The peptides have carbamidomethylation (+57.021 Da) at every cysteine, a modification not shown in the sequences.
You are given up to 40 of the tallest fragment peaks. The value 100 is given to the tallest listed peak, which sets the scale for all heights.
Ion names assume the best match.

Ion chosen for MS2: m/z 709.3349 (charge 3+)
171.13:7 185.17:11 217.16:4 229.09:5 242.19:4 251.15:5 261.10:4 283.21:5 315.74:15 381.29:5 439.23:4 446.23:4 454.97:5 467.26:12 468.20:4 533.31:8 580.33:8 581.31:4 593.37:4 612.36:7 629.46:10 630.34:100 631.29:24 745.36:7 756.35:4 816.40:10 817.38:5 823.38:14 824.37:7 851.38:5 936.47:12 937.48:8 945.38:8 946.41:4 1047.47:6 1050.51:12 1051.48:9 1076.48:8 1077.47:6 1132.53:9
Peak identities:
185.17,y1 +R(+10)
533.31,y4 +GQY
630.34,y5 +P
315.74,y5 2+
745.36,y6 +D
816.40,y7 +A
945.38,y8 +E
1076.48,y9 +M
217.16,b2 +SE
467.26,b4 +LH
580.33,b5 +I
823.38,b7 +EN
936.47,b8 +L
1050.51,b9 +N
612.36,y5-H2O
439.23,a4
468.20,b4 isotope
581.31,b5 isotope
631.29,y5 isotope
817.38,y7 isotope
824.37,b7 isotope
937.48,b8 isotope
946.41,y8 isotope
1051.48,b9 isotope
1077.47,y9 isotope
Candidate sequences:
1) SELHIENLNMEADPGQYR(+10) (very high)
Modifications: a heavy SILAC label on R18
Molecular formula: C83[13C]6H138N22[15N]4O32S
Error: +2.6 ppm
Intensity explained: 80%
Organism: Homo sapiens
Residues whose order the peaks leave open: S1-E2, L3-H4, E6-N7, G15-Y17

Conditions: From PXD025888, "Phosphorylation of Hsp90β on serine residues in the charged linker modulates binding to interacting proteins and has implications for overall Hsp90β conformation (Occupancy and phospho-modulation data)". Source organism: Homo sapiens. Mass spectrometer used: Orbitrap Fusion. The fragment scans are low resolution (about ±0.5 m/z).